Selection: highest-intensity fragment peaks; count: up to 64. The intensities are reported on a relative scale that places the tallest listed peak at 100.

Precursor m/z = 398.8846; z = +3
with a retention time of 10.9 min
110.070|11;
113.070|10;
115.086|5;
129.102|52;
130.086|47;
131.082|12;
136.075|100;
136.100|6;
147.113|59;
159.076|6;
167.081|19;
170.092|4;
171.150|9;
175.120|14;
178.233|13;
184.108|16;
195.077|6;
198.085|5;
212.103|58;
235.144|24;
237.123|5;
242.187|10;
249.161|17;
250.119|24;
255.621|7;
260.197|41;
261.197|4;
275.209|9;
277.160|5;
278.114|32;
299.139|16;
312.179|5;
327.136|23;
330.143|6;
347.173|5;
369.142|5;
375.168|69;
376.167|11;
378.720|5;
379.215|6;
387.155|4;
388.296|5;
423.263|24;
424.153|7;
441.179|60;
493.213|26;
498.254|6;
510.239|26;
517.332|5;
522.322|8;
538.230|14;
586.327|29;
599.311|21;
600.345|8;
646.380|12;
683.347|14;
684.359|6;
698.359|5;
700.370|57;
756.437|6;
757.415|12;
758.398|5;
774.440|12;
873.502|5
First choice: GTYVQEEIKK
Assignment confidence: 0.99
Mods: none
Chemical formula: C53H87N13O18
Calculated monoisotopic mass: 1193.6292 Da
Precursor mass error: +2.3 ppm
Intensity explained: 30%
Bonds covered: 8 of 9
From protein: Uncharacterized protein (I4F81_003722, A0ACC3BU93)
Residues: 525-534
Residues the ladder does not order: G1-T2
Peaks accounted for: 147.113 [y1+]; 275.209 [y2+]; 388.296 [y3+]; 517.332 [y4+]; 646.380 [y5+]; 774.440 [y6+]; 873.502 [y7+]; 159.076 [b2+]; 129.102 [y1-H2O+]; 130.086 [y1-NH3+]; 756.437 [y6-H2O+]; 757.415 [y6-NH3+]; 378.720 [y6-H2O++]; 379.215 [y6-NH3++]; 131.082 [a2+]; 136.075 [immonium Y]

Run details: Sample from Pyropia haitanensis. The study asks how the intertidal red alga Neoporphyra haitanensis responds at the protein level to desiccation and rehydration cycling. Thalli were air-dried to set relative water contents and then rehydrated. These runs compare fully hydrated thalli with thalli dried to 5% relative water content, using label-free proteomics. The sample: material: thalli; treatment: desiccation to 5% relative water content. The sample was digested using trypsin. Setup: Orbitrap Fusion Lumos, HCD.